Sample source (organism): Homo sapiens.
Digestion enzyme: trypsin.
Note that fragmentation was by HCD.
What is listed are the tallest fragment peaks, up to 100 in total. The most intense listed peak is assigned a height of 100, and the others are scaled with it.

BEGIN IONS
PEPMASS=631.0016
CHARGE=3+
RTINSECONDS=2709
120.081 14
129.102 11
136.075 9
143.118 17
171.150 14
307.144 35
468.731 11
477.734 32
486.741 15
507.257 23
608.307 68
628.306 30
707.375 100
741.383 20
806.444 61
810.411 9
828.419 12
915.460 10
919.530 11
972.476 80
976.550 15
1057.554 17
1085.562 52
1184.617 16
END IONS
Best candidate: EGRGLDLSSGLVVTSLC[+57.0215]K - 0.99
Modified residues: carbamidomethylation on C17
Formula: C79H139N23O28S
Cleavages seen: 10 of 17
From protein: ADP-ribosylation factor-like protein 2-binding protein (ARL2BP, Q9Y2Y0)
Residues: 133-150
Taxon: Homo sapiens
Order not shown by the fragments: E1-D6, S15-L16, C17-K18
Fragment annotation:
129.102: y1-H2O
307.144: y2
477.734: b10-H2O 2+
486.741: b10 2+
507.257: y4
608.307: y5
628.306: b6
707.375: y6
741.383: b7
806.444: y7
810.411: b8-H2O
828.419: b8
915.460: b9
919.530: y8
972.476: b10
976.550: y9
1085.562: b11
1184.617: b12